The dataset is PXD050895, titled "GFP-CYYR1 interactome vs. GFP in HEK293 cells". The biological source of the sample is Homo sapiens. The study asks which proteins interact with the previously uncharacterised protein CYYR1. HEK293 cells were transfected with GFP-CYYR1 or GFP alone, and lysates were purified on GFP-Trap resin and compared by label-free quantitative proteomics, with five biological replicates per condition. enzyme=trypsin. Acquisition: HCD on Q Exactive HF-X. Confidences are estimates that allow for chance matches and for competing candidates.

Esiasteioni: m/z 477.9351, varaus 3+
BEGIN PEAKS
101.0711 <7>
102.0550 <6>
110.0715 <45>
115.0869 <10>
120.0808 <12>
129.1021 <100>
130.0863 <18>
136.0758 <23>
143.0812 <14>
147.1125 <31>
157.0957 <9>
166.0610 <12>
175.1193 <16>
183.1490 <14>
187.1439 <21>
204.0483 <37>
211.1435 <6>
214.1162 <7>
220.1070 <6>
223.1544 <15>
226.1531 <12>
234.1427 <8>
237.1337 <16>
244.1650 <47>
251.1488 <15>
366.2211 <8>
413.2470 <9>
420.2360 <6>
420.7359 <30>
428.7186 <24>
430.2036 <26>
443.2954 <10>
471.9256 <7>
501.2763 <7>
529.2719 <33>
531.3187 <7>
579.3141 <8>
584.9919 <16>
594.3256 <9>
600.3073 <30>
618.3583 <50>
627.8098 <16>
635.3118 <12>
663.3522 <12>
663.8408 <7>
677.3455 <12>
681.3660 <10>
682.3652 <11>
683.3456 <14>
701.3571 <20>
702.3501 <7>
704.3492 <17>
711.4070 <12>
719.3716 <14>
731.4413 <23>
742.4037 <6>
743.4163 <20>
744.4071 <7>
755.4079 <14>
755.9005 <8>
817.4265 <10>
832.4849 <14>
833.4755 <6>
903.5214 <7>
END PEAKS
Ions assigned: 102.0550 -> immonium E | 129.1021 -> y1-H2O | 130.0863 -> y1-NH3 | 147.1125 -> y1 | 366.2211 -> y6^2 | 430.2036 -> b4 | 471.9256 -> parent-H2O^3 | 501.2763 -> a5 | 529.2719 -> b5 | 531.3187 -> y4 | 600.3073 -> b6 | 618.3583 -> y5 | 683.3456 -> b7-H2O | 701.3571 -> b7 | 731.4413 -> y6 | 832.4849 -> y7 | 903.5214 -> y8
Sequences that fit: {"RGDTVATLSERVK": "confident"}
Modifications: none
Formula: C59H106N20O21
Calculated monoisotopic mass: 1430.7841 Da
Mass error: -0.5 ppm
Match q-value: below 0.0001
Precursor neutral mass: 1430.783 Da
Residues whose order the peaks leave open: R1-T4, E10-V12